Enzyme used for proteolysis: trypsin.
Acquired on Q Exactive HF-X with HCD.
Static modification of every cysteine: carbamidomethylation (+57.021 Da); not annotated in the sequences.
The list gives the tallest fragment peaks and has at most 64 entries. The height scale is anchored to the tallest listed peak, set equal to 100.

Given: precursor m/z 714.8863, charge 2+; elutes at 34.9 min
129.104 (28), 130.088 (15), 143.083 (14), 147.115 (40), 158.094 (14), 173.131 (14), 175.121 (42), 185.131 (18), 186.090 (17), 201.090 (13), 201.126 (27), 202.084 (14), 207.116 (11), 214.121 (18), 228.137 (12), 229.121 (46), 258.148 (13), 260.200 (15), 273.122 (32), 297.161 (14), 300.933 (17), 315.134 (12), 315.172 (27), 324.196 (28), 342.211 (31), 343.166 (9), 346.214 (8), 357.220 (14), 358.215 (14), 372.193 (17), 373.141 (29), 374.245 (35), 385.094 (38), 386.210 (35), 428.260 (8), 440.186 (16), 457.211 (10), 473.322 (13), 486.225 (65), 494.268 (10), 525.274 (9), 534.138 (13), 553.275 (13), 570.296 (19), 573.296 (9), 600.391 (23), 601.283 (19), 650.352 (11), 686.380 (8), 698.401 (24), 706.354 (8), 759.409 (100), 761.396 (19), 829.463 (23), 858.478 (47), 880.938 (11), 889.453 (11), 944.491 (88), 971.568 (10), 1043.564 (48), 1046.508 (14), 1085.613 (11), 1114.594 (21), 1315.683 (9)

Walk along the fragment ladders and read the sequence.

With m/z 714.8863 and charge 2+, the precursor has a neutral mass of 1427.758 Da.

For the y series, read from the C-terminus and start from water plus a proton (19.018):
y1 147.115: +128.097 = K
y2 260.200: +113.085 = L/I
y3 374.245: +114.045 = N
y4 473.322: +99.077 = V
y ion 829.463: +356.141 = a stretch of undetermined residues
y ion 944.491: +115.028 = D
y ion 1043.564: +99.073 = V
y ion 1114.594: +71.030 = A
y ion 1315.683: +201.089 = possibly N + S (order not shown)
MH+ - last y ion: 113.08 = L/I

b-ion series, N-terminus onward, starting at 1.007 (a proton):
b2 201.126: +200.119 = possibly L/I + S, or T + V (order not shown)
b3 315.172: +114.046 = N
b4 386.210: +71.038 = A

b 201.126 plus y 1315.683 differs from the neutral mass plus two protons by 87.04 = S

Partial sequence: LSNAVD<356.141>VNLK. Any L could be I.

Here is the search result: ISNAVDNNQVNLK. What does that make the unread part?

356.141 = NNQ (calculated 356.144)
The peptide's calculated mass is 1427.737 Da.

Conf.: very strong
Assignments: {"129.104": "y1-H2O", "130.088": "y1-NH3", "147.115": "y1", "173.131": "a2", "201.126": "b2", "260.200": "y2", "273.122": "int(SNA)", "297.161": "b3-H2O", "315.172": "b3", "357.220": "y3-NH3", "358.215": "y6++", "372.193": "int(SNAV)", "374.245": "y3", "386.210": "b4", "473.322": "y4", "698.401": "y6-NH3", "829.463": "y7", "944.491": "y8", "1043.564": "y9", "1114.594": "y10", "1315.683": "y12"}
Probable second peptide in the scan: AAAENIVPNTTGAAK, charge 2, m/z 714.39; its peaks: b2 143.083, b3 214.121, b4 343.166, y4 346.214, b5 457.211, b6 570.296, y8 759.409, y9 858.478, y10 971.568, y11 1085.613